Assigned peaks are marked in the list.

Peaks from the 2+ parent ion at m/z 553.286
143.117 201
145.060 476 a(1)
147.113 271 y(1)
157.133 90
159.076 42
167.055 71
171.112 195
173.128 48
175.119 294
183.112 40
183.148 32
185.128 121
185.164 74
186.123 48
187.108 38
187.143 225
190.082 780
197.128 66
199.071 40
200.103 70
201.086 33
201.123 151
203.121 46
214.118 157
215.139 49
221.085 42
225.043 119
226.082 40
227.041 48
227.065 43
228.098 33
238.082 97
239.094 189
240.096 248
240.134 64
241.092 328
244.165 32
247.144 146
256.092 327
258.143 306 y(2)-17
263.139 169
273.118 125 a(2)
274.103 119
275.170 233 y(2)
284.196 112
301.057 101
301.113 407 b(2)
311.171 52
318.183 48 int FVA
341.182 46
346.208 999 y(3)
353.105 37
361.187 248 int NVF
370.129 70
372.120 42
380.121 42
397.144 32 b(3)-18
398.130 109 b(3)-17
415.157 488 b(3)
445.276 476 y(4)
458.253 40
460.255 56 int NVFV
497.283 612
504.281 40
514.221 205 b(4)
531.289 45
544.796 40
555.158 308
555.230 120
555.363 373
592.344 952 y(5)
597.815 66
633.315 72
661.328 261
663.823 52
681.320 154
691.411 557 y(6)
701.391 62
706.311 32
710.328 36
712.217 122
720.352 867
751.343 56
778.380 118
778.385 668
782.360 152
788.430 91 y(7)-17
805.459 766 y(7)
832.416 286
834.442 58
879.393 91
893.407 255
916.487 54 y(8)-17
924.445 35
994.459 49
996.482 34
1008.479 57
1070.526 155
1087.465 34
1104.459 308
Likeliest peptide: [+57.0215]-DQNVFVAQK (more likely than not, 70%)

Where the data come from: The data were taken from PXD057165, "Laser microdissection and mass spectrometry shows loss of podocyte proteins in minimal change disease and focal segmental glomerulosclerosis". Source species: Homo sapiens. Experimental condition: material: kidney glomeruli (laser-microdissected, FFPE biopsy); clinical group: membranous nephropathy. Proteolysis was carried out with trypsin. Which instrument? Q Exactive.